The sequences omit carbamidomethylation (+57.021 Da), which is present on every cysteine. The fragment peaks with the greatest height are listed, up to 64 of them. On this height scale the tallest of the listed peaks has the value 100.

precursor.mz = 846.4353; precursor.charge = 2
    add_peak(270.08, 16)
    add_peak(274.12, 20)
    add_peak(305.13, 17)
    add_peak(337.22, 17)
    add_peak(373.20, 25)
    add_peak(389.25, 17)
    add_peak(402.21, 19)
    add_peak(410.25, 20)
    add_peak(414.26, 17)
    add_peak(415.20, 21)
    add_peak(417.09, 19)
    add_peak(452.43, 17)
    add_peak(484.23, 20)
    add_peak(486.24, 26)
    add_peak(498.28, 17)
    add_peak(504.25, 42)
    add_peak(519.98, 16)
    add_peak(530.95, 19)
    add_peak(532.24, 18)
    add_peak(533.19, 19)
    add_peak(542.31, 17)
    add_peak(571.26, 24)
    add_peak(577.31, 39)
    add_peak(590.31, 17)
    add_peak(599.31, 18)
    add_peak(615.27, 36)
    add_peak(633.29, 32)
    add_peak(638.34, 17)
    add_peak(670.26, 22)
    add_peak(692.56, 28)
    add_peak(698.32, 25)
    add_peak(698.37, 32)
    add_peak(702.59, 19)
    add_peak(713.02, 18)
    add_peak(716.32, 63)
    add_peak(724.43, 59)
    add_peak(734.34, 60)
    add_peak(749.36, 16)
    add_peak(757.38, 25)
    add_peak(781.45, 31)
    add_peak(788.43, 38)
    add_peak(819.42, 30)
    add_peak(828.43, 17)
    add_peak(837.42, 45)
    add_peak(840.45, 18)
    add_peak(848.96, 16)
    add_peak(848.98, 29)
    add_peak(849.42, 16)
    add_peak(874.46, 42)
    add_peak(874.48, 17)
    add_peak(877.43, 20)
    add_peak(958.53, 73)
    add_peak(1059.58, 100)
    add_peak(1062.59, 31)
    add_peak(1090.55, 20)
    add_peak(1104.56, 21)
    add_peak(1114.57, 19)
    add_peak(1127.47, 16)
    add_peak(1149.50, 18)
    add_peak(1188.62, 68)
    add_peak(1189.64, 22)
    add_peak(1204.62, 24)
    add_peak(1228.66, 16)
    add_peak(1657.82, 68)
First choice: TMASLETIGPLINGM[Oxidation]K
Estimated confidence: 0.90
Modified residues: oxidation on M15; Formula: C72H126N18O24S2; Calculated monoisotopic mass: 1690.8634 Da; Error: -4.3 ppm; Share of listed intensity explained: 37%; Bond coverage: 5 of 15; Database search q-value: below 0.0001; Organism: Bos taurus; Observed mass: 1690.856 Da
Peak identities:
486.24 → b5-H2O
504.25 → b5
615.27 → b6-H2O
633.29 → b6
716.32 → b7-H2O
724.43 → y7-CH4SO
734.34 → b7
781.45 → y8-CH4SO
788.43 → y7
828.43 → y8-NH3
958.53 → y9
1059.58 → y10
1114.57 → b11
1188.62 → y11

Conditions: Biological source: Bos taurus. The sample: material: pool of 4 embryos; time: 8-12 cell stage. Proteins were subjected to digestion with trypsin. Spectra from timsTOF.